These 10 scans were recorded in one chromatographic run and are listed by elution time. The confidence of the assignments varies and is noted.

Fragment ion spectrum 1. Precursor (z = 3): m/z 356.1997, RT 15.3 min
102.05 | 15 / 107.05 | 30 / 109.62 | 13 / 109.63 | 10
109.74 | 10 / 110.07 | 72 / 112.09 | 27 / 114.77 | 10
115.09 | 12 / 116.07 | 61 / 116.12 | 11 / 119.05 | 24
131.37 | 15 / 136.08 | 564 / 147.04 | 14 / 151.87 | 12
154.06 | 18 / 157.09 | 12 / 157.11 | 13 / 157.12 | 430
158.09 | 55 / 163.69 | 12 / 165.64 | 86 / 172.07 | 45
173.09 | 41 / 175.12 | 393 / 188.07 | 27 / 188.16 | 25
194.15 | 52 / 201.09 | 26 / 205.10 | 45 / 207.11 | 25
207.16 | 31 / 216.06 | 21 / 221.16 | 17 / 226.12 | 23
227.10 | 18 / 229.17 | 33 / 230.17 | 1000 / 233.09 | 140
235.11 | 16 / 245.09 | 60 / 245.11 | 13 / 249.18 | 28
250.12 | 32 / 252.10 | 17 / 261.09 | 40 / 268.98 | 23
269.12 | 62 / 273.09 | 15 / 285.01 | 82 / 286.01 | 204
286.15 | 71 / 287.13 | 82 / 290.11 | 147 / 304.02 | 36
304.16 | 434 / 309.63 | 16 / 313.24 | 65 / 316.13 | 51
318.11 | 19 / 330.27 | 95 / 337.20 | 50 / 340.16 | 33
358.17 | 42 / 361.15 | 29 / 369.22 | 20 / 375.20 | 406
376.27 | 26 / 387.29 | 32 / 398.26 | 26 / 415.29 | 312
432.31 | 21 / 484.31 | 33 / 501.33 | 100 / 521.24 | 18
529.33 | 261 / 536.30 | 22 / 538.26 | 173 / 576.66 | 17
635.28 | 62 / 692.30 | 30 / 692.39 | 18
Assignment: K(tmt)GNYAER
Certainty: 0.80
Other contenders: (tmt)-KGNYAER, probability 0.05
Too few site-determining ions to place the modification firmly.
What each peak is, assuming the first:
- 175.12: y1 +R
- 304.16: y2 +E
- 375.20: y3 +A
- 538.26: y4 +Y
- 415.29: b2 +K(tmt)G
- 529.33: b3 +N
- 692.39: b4 +Y
- 157.11: y1-H2O
- 158.09: y1-NH3
- 286.15: y2-H2O
- 287.13: y2-NH3
- 358.17: y3-NH3
- 635.28: y5-NH3
- 692.30: y6-NH3
- 398.26: b2-NH3
- 330.27: a1
- 387.29: a2
- 501.33: a3
- 172.07: int GN
- 173.09: int AE-CO
- 201.09: int AE
- 207.11: int YA-CO
- 235.11: int YA
- 102.05: imm(E)
- 112.09: imm(R-NH3)
- 136.08: imm(Y)
- 230.17: tag ion

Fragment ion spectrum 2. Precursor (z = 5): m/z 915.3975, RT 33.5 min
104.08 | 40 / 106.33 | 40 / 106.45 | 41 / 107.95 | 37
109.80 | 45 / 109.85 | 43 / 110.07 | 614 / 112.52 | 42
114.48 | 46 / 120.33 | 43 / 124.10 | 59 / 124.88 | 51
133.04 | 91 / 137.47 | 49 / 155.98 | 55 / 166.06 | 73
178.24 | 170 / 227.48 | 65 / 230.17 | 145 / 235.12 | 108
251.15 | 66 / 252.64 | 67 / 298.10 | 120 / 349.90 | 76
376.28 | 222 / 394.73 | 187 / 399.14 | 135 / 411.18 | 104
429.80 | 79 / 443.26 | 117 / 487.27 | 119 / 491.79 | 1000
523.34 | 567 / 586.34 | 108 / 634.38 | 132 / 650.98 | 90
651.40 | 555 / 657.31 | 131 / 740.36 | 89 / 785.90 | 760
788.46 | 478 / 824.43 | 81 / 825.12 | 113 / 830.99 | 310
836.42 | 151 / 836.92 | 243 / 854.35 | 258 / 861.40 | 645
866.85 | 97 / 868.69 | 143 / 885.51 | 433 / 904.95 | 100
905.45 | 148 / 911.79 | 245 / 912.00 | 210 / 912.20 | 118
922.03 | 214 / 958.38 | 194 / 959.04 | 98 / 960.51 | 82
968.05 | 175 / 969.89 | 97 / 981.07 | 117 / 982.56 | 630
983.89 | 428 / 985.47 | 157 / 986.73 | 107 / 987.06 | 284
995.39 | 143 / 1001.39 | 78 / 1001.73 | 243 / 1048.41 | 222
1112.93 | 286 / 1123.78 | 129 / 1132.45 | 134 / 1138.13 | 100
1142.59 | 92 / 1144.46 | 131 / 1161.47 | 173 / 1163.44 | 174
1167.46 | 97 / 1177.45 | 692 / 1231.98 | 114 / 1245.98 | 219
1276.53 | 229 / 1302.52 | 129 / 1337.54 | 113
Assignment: (tmt)-QEVC(cam)DGENDC(cam)RDGSDEEEHLC(cam)HTPETTC(cam)PPHQFK(tmt) as its M+1 isotope
Certainty: 0.99
Theoretical neutral mass: 4570.9524 Da
Intensity explained: 73%
Cleavages seen: 21 of 33
Taxon: Felis catus
What each peak is:
- 376.28: y1 +K(tmt)
- 523.34: y2 +F
- 651.40: y3 +Q
- 788.46: y4 +H
- 394.73: y4^2+
- 885.51: y5 +P
- 443.26: y5^2+
- 982.56: y6 +P
- 491.79: y6^2+
- 1142.59: y7 +C(cam)
- 785.90: y11^2+
- 836.42: y12^2+ +T
- 904.95: y13^2+ +H
- 740.36: y16^3+ +HLC(cam)
- 487.27: b2 +(tmt)-QE
- 586.34: b3 +V
- 861.40: b5 +C(cam)D
- 1276.53: b9
- 854.35: b12^2+ +C(cam)RD
- 983.89: b15^2+ +GSD
- 1048.41: b16^2+ +E
- 1112.93: b17^2+ +E
- 1177.45: b18^2+ +E
- 1245.98: b19^2+ +H
- 830.99: b19^3+
- 1302.52: b20^2+ +L
- 868.69: b20^3+
- 922.03: b21^3+ +C(cam)
- 1001.39: b23^3+ +HT
- 634.38: y3-NH3
- 911.79: p-NH3^5+
- 235.12: int PH
- 251.15: int HL
- 298.10: int C(cam)H
- 399.14: int C(cam)HT
- 110.07: imm(H)
- 133.04: imm(C(cam))
- 230.17: tag ion
- 836.92: y12^2+ isotope
- 905.45: y13^2+ isotope
- 912.00: p-NH3^5+ isotope
- 912.20: p-NH3^5+ 2nd isotope
- 1001.73: b23^3+ isotope

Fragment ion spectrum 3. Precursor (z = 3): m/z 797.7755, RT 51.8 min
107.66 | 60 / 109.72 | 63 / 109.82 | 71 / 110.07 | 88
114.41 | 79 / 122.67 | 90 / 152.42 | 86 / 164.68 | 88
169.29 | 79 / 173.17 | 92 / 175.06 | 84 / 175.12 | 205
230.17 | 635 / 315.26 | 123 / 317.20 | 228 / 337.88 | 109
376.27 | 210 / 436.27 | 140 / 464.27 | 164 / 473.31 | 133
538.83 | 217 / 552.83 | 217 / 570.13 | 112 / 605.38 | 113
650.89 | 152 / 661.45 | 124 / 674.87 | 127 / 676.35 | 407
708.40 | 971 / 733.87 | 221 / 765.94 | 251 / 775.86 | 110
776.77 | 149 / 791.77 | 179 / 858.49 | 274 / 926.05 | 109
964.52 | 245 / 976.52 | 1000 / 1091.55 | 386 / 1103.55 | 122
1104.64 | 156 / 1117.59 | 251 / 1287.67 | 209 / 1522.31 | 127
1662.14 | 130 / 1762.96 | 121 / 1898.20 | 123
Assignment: (tmt)-SFPDK(tmt)APVN(deam)GGEQTQK(tmt)
Certainty: 0.99
Theoretical neutral mass: 2390.3050 Da
Precursor mass error: -0.1 ppm
Intensity explained: 60%
Cleavages seen: 8 of 15
Taxon: Felis catus
What each peak is:
- 376.27: y1 +K(tmt)
- 605.38: y3 +TQ
- 976.52: y7
- 1091.55: y8 +N(deam)
- 1287.67: y10 +PV
- 858.49: y12^2+ +K(tmt)A
- 964.52: y14^2+ +PD
- 317.20: b1 +(tmt)-S
- 464.27: b2 +F
- 676.35: b4 +PD
- 1104.64: b6 +K(tmt)A
- 552.83: b6^2+
- 650.89: b8^2+ +PV
- 708.40: b9^2+ +N(deam)
- 436.27: a2
- 791.77: p-H2O^3+
- 230.17: tag ion

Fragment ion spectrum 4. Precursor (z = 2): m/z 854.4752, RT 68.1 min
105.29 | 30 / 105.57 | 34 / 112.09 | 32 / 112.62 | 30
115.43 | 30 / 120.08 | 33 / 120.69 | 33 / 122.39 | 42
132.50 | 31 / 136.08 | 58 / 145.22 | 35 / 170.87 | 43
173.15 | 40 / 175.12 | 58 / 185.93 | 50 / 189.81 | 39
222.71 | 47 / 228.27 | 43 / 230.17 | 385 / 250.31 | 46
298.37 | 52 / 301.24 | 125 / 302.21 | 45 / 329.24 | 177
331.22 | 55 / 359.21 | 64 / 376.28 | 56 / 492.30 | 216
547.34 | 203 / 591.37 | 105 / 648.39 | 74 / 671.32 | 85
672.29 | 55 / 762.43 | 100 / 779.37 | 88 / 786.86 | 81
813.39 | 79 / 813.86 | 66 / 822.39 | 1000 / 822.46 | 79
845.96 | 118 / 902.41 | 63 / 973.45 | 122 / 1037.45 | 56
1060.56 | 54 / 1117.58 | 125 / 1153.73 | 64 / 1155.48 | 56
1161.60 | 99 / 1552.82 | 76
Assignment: (tmt)-VYVGNLGNN(deam)GNK(tmt)
Certainty: 0.98
Theoretical neutral mass: 1706.9357 Da
Precursor mass error: +0.1 ppm
Intensity explained: 40%
Cleavages seen: 7 of 11
Taxon: Felis catus
What each peak is:
- 376.28: y1 +K(tmt)
- 547.34: y3 +GN
- 1060.56: y8
- 1117.58: y9 +G
- 329.24: b1 +(tmt)-V
- 492.30: b2 +Y
- 591.37: b3 +V
- 648.39: b4 +G
- 762.43: b5 +N
- 1161.60: b9
- 301.24: a1
- 845.96: p-NH3^2+
- 136.08: imm(Y)
- 230.17: tag ion

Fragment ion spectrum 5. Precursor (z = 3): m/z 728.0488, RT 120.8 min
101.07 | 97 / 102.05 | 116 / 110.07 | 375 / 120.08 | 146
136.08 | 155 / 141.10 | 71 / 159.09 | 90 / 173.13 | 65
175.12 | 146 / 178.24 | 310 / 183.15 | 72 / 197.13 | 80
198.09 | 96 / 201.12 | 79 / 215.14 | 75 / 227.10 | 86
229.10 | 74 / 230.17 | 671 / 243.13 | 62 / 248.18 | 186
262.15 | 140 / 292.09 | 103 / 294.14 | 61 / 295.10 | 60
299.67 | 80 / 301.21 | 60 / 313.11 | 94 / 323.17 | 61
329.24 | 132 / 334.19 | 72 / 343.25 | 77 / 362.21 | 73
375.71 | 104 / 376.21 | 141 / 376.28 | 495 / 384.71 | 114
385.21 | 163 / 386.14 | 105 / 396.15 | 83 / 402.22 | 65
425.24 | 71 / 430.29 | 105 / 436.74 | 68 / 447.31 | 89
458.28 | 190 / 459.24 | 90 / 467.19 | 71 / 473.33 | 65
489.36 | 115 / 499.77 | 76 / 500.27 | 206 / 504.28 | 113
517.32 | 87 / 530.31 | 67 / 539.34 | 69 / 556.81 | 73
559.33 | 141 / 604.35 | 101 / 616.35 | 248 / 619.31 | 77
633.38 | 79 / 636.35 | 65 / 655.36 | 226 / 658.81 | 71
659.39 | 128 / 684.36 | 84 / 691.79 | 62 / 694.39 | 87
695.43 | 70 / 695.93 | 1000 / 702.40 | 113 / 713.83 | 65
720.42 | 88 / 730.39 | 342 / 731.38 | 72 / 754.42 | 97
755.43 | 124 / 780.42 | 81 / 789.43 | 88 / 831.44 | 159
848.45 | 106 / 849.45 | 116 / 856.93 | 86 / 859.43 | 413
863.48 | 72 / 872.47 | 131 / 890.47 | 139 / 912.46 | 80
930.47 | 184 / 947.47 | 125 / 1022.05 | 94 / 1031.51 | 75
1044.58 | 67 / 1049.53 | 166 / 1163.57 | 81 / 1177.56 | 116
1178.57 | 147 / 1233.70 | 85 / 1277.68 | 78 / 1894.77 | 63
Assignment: (tmt)-LSSSQGTIETSLQDIESR as its M+2 isotope
Certainty: 0.90
Theoretical neutral mass: 2179.1171 Da
Intensity explained: 19%
Cleavages seen: 12 of 17
Taxon: Felis catus
What each peak is:
- 175.12: y1 +R
- 262.15: y2 +S
- 504.28: y4 +IE
- 619.31: y5 +D
- 947.47: y8 +SLQ
- 1177.56: y10 +ET
- 343.25: b1 +(tmt)-L
- 430.29: b2 +S
- 517.32: b3 +S
- 604.35: b4 +S
- 789.43: b6 +QG
- 890.47: b7 +T
- 872.47: b7-H2O
- 101.07: imm(Q)
- 102.05: imm(E)
- 230.17: tag ion
- 1178.57: y10 isotope

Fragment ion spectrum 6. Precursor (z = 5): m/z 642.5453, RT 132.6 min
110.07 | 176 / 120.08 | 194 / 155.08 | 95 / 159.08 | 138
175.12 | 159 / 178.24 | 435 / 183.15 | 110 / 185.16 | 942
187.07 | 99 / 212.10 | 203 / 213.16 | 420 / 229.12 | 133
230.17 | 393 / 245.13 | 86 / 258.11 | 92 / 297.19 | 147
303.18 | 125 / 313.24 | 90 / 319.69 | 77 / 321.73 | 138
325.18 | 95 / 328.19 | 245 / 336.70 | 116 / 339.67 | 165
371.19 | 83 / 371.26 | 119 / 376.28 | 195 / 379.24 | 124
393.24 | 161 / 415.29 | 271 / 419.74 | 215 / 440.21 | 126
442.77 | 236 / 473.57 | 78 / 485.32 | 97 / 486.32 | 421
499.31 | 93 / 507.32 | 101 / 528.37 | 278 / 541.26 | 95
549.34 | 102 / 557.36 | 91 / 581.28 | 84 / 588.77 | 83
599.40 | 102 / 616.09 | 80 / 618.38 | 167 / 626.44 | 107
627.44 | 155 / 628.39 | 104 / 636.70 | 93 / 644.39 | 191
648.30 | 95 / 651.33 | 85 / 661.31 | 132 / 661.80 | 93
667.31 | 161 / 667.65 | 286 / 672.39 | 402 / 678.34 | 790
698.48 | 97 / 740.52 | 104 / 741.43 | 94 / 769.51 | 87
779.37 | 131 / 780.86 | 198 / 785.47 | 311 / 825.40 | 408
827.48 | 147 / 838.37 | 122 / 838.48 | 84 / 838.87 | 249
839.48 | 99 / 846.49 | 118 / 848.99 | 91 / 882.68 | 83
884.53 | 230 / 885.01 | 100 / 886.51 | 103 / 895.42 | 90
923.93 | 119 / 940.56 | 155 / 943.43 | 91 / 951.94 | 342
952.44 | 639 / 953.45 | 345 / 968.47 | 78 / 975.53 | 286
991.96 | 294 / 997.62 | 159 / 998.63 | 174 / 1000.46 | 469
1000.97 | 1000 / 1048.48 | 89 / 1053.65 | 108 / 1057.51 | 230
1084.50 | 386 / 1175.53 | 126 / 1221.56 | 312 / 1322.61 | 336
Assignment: VLDAAGK(tmt)LVLPGGIDTHTHMQFPFMGAR
Certainty: 0.99
Theoretical neutral mass: 3207.6888 Da
Precursor mass error: +0.4 ppm
Intensity explained: 61%
Cleavages seen: 17 of 27
Taxon: Felis catus
What each peak is:
- 175.12: y1 +R
- 303.18: y3 +GA
- 581.28: y5 +FM
- 678.34: y6 +P
- 339.67: y6^2+
- 825.40: y7 +F
- 953.45: y8 +Q
- 1084.50: y9 +M
- 1221.56: y10 +H
- 1322.61: y11 +T
- 780.86: y13^2+ +TH
- 838.37: y14^2+ +D
- 951.94: y17^2+ +GGI
- 1000.46: y18^2+ +P
- 667.31: y18^3+
- 213.16: b2 +VL
- 328.19: b3 +D
- 884.53: b7
- 442.77: b7^2+
- 997.62: b8 +L
- 499.31: b8^2+
- 661.31: y6-NH3
- 943.43: y17-NH3^2+
- 991.96: y18-NH3^2+
- 1048.48: y19-NH3^2+
- 185.16: a2
- 212.10: int PGG
- 258.11: int DAA
- 325.18: int LPGG
- 371.19: int LDAA
- 440.21: int PGGID
- 486.32: int AGK(tmt)
- 528.37: int GK(tmt)L
- 541.26: int PGGIDT
- 557.36: int AAGK(tmt)
- 599.40: int AGK(tmt)L
- 627.44: int GK(tmt)LV
- 110.07: imm(H)
- 120.08: imm(F)
- 230.17: tag ion
- 667.65: y18^3+ isotope
- 952.44: y17^2+ isotope
- 998.63: b8 isotope
- 1000.97: y18^2+ isotope

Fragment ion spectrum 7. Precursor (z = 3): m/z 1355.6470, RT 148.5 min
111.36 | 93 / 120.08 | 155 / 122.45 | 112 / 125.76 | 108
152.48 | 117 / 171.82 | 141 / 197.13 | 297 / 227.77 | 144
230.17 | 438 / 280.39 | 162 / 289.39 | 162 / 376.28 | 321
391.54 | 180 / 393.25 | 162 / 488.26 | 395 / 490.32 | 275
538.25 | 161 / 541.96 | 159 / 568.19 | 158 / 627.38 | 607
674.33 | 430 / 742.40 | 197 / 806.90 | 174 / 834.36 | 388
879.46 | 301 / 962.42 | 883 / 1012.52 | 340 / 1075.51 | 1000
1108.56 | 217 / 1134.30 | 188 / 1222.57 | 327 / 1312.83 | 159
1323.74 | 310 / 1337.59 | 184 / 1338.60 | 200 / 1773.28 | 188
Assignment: (tmt)-EEWC(cam)QIFDGTDAC(cam)VTPVLTFEEVTQHDHNK(tmt) as its M+1 isotope
Certainty: 0.90
Theoretical neutral mass: 4062.9134 Da
Intensity explained: 69%
Cleavages seen: 14 of 29
Taxon: Felis catus
What each peak is:
- 376.28: y1 +K(tmt)
- 490.32: y2 +N
- 627.38: y3 +H
- 742.40: y4 +D
- 879.46: y5 +H
- 1108.56: y7 +TQ
- 806.90: y11^2+
- 488.26: b2 +(tmt)-EE
- 674.33: b3 +W
- 834.36: b4 +C(cam)
- 962.42: b5 +Q
- 1075.51: b6 +I
- 1222.57: b7 +F
- 1337.59: b8 +D
- 197.13: int PV
- 120.08: imm(F)
- 230.17: tag ion
- 1338.60: b8 isotope

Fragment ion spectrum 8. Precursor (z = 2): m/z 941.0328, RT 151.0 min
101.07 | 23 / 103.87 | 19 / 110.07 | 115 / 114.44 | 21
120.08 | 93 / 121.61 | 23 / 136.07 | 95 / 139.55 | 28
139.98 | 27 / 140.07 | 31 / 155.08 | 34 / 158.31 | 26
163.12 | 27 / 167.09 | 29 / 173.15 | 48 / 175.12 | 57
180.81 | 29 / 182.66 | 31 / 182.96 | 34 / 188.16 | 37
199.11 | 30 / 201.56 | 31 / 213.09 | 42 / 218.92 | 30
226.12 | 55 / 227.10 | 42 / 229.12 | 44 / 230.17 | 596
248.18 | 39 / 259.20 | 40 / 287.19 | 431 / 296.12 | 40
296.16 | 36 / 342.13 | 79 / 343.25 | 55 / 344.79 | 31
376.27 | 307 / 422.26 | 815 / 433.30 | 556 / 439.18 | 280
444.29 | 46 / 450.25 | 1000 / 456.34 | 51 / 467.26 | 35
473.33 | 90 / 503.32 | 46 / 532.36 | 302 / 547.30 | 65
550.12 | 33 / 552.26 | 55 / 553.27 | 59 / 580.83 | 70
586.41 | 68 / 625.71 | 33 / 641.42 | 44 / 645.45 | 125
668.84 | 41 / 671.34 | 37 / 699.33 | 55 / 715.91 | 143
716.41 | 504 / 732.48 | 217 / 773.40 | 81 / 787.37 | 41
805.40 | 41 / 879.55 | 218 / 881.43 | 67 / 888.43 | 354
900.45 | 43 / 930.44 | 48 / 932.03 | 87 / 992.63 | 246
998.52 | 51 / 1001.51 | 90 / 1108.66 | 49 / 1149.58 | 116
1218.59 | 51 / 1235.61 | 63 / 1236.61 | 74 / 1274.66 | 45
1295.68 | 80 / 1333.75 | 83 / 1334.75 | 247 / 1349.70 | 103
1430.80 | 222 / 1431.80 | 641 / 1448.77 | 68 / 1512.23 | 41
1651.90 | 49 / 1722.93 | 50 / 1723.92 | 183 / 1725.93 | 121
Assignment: (tmt)-GYPPEDIFSLVGK(tmt) as its M+1 isotope
Certainty: 0.99
Theoretical neutral mass: 1879.0497 Da
Intensity explained: 74%
Cleavages seen: 11 of 12
Taxon: Felis catus
What each peak is:
- 376.27: y1 +K(tmt)
- 433.30: y2 +G
- 532.36: y3 +V
- 645.45: y4 +L
- 732.48: y5 +S
- 879.55: y6 +F
- 992.63: y7 +I
- 1333.75: y10 +PED
- 1430.80: y11 +P
- 715.91: y11^2+
- 287.19: b1 +(tmt)-G
- 450.25: b2 +Y
- 547.30: b3 +P
- 773.40: b5 +PE
- 888.43: b6 +D
- 1001.51: b7 +I
- 1235.61: b9 +FS
- 259.20: a1
- 422.26: a2
- 199.11: int PE-CO
- 227.10: int PE
- 229.12: int DI
- 342.13: int PED
- 439.18: int PPED
- 552.26: int PPEDI
- 699.33: int PPEDIF
- 120.08: imm(F)
- 136.07: imm(Y)
- 230.17: tag ion
- 553.27: int PPEDI isotope
- 716.41: y11^2+ isotope
- 1236.61: b9 isotope
- 1334.75: y10 isotope
- 1431.80: y11 isotope

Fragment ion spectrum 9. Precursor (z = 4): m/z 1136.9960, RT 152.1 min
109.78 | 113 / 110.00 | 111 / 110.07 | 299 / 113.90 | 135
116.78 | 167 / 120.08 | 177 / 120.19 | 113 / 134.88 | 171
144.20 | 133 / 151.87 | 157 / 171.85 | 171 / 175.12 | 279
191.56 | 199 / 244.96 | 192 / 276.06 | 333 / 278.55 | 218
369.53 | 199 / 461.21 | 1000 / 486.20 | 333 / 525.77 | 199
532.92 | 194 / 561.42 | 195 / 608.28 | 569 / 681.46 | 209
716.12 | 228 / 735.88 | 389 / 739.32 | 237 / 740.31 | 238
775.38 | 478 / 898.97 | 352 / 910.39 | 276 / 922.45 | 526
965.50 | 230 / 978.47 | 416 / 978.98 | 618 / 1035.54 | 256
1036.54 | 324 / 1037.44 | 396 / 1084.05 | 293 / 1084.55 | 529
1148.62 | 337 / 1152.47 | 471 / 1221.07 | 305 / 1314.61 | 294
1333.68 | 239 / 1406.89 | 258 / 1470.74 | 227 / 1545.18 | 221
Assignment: (tmt)-EGVMEFLLANHPLDC(cam)PIC(cam)DQGGEC(cam)DLQDQSM(ox)MFGNDR as its M+1 isotope
Certainty: 0.85
Theoretical neutral mass: 4542.9520 Da
Intensity explained: 59%
Cleavages seen: 12 of 36
Taxon: Felis catus
What each peak is:
- 175.12: y1 +R
- 461.21: y4 +GND
- 608.28: y5 +F
- 739.32: y6 +M
- 775.38: b5
- 922.45: b6 +F
- 1035.54: b7 +L
- 1148.62: b8 +L
- 1333.68: b10 +AN
- 1470.74: b11 +H
- 735.88: b11^2+
- 978.47: b15^2+
- 1221.07: b19^2+
- 1037.44: y9-CH4SO
- 1152.47: y10-CH4SO
- 276.06: int DC(cam)
- 486.20: int PLDC(cam)
- 110.07: imm(H)
- 120.08: imm(F)
- 978.98: b15^2+ isotope
- 1036.54: b7 isotope

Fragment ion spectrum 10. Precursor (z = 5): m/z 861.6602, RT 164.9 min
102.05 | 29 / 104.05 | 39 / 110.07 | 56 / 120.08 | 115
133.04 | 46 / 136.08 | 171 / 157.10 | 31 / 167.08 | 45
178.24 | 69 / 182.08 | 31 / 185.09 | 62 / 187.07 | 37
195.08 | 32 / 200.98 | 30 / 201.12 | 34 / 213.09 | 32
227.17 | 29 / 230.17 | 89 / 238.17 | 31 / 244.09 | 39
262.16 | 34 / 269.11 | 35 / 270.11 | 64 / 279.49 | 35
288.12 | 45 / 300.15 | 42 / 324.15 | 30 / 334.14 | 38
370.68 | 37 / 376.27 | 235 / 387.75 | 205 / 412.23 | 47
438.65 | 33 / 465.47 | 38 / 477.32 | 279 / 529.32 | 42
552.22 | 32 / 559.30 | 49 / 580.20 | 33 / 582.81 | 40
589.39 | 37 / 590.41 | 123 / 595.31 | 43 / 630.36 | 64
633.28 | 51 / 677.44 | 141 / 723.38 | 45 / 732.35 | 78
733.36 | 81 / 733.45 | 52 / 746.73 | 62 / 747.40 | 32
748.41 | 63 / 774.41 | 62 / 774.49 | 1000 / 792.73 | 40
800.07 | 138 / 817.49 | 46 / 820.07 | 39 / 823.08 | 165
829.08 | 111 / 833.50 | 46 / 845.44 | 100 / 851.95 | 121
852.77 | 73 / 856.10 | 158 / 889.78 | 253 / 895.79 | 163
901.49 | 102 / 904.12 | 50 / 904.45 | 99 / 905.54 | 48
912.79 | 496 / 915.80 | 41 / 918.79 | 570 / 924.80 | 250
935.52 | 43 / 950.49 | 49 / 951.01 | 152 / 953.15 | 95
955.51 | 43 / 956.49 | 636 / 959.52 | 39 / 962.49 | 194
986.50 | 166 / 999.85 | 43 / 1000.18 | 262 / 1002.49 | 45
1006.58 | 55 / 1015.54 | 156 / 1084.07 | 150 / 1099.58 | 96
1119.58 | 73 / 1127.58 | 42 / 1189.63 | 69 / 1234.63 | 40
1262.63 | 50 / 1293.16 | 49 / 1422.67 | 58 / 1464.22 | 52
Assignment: (tmt)-TLADAEGDVFRGLQVVEHAC(cam)SVTSLLLGETMPSITK(tmt) as its M+1 isotope
Certainty: 0.99
Theoretical neutral mass: 4302.2645 Da
Intensity explained: 48%
Cleavages seen: 21 of 35
Taxon: Felis catus
What each peak is:
- 376.27: y1 +K(tmt)
- 477.32: y2 +T
- 590.41: y3 +I
- 677.44: y4 +S
- 774.49: y5 +P
- 387.75: y5^2+
- 905.54: y6 +M
- 1006.58: y7 +T
- 630.36: b4
- 1002.49: b8
- 851.95: b14^2+
- 901.49: b15^2+ +V
- 951.01: b16^2+ +V
- 1015.54: b17^2+ +E
- 1084.07: b18^2+ +H
- 1119.58: b19^2+ +A
- 746.73: b19^3+
- 800.07: b20^3+ +C(cam)
- 829.08: b21^3+ +S
- 895.79: b23^3+ +VT
- 924.80: b24^3+ +S
- 962.49: b25^3+ +L
- 1000.18: b26^3+ +L
- 157.10: int PS-CO
- 167.08: int PS-H2O
- 185.09: int PS
- 187.07: int AD
- 201.12: int VT
- 227.17: int LL
- 270.11: int GET-H2O
- 288.12: int GET
- 300.15: int LAD
- 102.05: imm(E)
- 104.05: imm(M)
- 110.07: imm(H)
- 120.08: imm(F)
- 133.04: imm(C(cam))
- 230.17: tag ion

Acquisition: The sample material stems from Felis catus. Digestion protease: trypsin. Instrument = Orbitrap Fusion Lumos.